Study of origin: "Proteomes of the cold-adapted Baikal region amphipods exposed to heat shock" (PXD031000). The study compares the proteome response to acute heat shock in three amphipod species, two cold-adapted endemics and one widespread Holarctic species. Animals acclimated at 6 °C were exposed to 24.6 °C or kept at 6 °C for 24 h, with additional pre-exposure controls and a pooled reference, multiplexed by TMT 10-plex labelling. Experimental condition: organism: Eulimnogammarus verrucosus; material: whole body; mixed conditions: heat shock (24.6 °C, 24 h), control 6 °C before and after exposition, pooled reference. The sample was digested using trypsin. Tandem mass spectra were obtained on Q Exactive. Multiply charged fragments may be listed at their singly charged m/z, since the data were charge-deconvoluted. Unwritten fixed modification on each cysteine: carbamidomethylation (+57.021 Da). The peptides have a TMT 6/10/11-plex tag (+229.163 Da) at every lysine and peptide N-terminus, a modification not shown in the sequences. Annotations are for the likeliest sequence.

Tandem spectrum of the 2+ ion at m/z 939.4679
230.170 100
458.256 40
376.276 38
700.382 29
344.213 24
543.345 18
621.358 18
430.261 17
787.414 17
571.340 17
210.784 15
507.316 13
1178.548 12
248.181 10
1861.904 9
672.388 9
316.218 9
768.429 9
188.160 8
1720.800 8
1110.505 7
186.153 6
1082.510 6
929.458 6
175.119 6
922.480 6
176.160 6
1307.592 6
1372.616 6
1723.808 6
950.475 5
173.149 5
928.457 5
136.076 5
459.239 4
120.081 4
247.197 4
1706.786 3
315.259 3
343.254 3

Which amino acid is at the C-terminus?
That is lysine (K).

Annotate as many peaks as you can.
120.081 [Imm-F], 136.076 [Imm-Y], 230.170 [tag ion], 316.218 [a1+], 344.213 [b1+], 376.276 [y1+], 430.261 [a2+], 458.256 [b2+], 507.316 [y2+], 543.345 [a3+], 571.340 [b3+], 621.358 [y3+], 672.388 [a4+], 700.382 [b4+], 768.429 [y4+], 787.414 [b5+], 922.480 [a6+], 928.457 [y5+], 950.475 [b6+], 1082.510 [a7+], 1110.505 [b7+], 1178.548 [y7+], 1307.592 [y8+]

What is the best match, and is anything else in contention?
#1 NNLESYCFNMK (prob. 99%)

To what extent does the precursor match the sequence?
The deviation from the calculated m/z of 939.4681 is -0.3 ppm.

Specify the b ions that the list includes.
b1, b2, b3, b4, b5, b6 and b7.